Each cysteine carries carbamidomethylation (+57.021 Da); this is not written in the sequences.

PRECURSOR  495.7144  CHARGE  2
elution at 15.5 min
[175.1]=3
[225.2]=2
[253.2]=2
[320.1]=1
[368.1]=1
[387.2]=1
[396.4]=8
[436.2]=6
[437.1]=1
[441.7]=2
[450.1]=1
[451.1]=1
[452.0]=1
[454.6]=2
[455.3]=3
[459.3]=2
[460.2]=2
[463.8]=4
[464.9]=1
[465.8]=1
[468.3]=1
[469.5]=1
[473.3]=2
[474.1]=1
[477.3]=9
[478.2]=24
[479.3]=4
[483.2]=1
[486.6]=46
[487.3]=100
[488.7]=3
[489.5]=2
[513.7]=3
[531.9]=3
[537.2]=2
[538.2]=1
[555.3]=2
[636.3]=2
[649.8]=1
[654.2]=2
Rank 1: QAHW[Dioxidation]NM[Oxidation]R [45%]
Observed mass: 989.414 Da
Ion assignments:
y1: 175.1
y5(2+): 396.4
y3: 436.2
y3 iso1: 437.1
precursor-18(2+): 486.6
b4-18: 537.2
y4-18: 636.3

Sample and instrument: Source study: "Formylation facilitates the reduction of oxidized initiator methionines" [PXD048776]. The sample was taken from Escherichia coli. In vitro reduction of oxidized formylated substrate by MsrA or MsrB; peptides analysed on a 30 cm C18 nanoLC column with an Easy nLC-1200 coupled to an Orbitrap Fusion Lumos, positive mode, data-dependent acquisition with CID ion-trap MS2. Recorded for this sample: method: C18 nanoLC, Orbitrap Fusion Lumos, positive mode, DDA CID. Proteins were subjected to digestion with trypsin. Precursors were fragmented using CID. The fragment scans are low resolution (about ±0.5 m/z).